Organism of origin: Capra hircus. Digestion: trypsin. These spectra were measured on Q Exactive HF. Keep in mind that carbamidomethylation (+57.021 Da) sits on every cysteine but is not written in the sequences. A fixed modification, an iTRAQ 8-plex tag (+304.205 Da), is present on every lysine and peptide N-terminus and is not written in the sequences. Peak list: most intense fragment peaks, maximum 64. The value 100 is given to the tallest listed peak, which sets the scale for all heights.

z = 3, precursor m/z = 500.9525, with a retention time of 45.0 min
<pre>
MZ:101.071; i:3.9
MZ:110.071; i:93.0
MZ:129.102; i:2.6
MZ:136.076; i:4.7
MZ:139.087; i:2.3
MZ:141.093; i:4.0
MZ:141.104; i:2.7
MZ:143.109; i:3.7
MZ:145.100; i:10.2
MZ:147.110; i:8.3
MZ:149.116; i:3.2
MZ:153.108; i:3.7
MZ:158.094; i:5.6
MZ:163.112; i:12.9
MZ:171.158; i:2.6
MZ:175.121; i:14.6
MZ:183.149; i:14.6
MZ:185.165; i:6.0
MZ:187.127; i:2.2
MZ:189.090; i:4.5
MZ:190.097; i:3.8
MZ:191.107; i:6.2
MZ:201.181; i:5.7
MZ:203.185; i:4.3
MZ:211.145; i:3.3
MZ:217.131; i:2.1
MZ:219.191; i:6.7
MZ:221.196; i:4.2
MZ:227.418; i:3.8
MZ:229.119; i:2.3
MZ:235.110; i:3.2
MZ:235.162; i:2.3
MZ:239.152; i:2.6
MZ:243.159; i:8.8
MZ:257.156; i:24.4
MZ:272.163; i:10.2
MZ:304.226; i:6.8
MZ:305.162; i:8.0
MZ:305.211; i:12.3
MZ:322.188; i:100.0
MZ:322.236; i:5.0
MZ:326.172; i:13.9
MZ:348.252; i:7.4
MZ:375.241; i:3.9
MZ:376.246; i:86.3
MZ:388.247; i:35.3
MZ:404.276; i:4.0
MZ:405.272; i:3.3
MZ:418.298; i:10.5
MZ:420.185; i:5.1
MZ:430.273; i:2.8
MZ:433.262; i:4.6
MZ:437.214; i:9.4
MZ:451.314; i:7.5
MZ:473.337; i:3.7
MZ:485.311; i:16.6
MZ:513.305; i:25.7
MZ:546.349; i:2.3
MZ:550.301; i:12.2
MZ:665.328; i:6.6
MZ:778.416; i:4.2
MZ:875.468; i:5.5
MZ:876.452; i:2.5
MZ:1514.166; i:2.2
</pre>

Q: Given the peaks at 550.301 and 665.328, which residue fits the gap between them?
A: The two peaks differ by 115.027; this matches aspartate (D), residue mass 115.027.

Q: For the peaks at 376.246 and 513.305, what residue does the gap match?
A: Between the peaks lies a gap of 137.059, matching histidine (H), for which the residue mass is 137.059.

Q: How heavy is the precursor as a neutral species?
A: Neutral mass: 1499.836 Da; formula: (m/z − 1.00728) × 3.

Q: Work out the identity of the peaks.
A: 175.121 (y1 +R), 322.188 (y2 +F), 437.214 (y3 +N(deam)), 550.301 (y4 +I), 665.328 (y5 +D), 778.416 (y6 +L), 875.468 (y7 +P), 376.246 (b1 +A), 513.305 (b2 +H), 257.156 (b2++), 158.094 (y1-NH3), 305.162 (y2-NH3), 420.185 (y3-NH3), 348.252 (a1), 485.311 (a2), 183.149 (int. LP-CO), 211.145 (int. LP), 229.119 (int. LD), 326.172 (int. PLD), 110.071 (H immonium)

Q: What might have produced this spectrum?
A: AHLPLDIN(deam)FR 99%